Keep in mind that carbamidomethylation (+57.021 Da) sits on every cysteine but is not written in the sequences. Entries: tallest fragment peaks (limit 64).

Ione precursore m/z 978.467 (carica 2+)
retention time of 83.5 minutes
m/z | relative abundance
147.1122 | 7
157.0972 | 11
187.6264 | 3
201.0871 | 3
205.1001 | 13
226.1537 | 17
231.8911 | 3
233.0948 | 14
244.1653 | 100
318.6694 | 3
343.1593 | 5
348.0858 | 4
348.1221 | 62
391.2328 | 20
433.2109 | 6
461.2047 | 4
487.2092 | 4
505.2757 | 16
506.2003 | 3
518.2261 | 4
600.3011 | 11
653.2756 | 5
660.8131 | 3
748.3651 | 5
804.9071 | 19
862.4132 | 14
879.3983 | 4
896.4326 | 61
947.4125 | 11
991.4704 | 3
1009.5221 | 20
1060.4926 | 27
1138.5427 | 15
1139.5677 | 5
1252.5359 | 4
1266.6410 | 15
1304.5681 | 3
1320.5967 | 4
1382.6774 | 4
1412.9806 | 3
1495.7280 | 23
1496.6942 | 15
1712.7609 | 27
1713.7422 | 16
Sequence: TMDIGGDKELPYMNFPK - 0.99
Elemental formula: C87H134N20O27S2
Intensity explained: 84%
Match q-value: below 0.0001
Protein's organism: Escherichia coli
Measured neutral mass: 1954.919 Da
What each peak is: y1 147.1122, y2 244.1653, y3 391.2328, y4 505.2757, y7 896.4326, y8 1009.5221, y9 1138.5427, y10 1266.6410, y13 1495.7280, y13++ 748.3651, y14++ 804.9071, y15++ 862.4132, b2 233.0948, b3 348.1221, b4 461.2047, b5 518.2261, b9 947.4125, b10 1060.4926, b12 1320.5967, b12++ 660.8131, b15 1712.7609, y2-H2O 226.1537, y7-NH3 879.3983, a2 205.1001, a4 433.2109, DIGG internal 343.1593, PYMNF internal 653.2756

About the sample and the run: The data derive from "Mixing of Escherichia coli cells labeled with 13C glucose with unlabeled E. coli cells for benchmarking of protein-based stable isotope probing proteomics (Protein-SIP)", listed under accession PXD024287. Sample from Escherichia coli. Benchmark for protein-based stable isotope probing (Protein-SIP) algorithms. Escherichia coli was grown to near-complete labeling on M9 glucose in which 1% or 10% of the glucose was single-carbon (13C2) or fully labeled (13C1-6) 13C glucose, in triplicate cultures. Labeled cells were then mixed with unlabeled cells at fixed ratios (50% to 99% unlabeled) to test quantification of partial labeling. SDT lysis at 95 °C, FASP tryptic digestion; 400 ng peptides on a C18 precolumn and 50 cm PepMap C18 EASY-Spray column, 140 min gradient, Q Exactive Plus, MS1 resolution 70,000. Recorded for this sample: strain: K-12; material: cell pellet; medium: M9 minimal medium with glucose. Protease: trypsin. Fragmentation: HCD; instrument: Q Exactive Plus.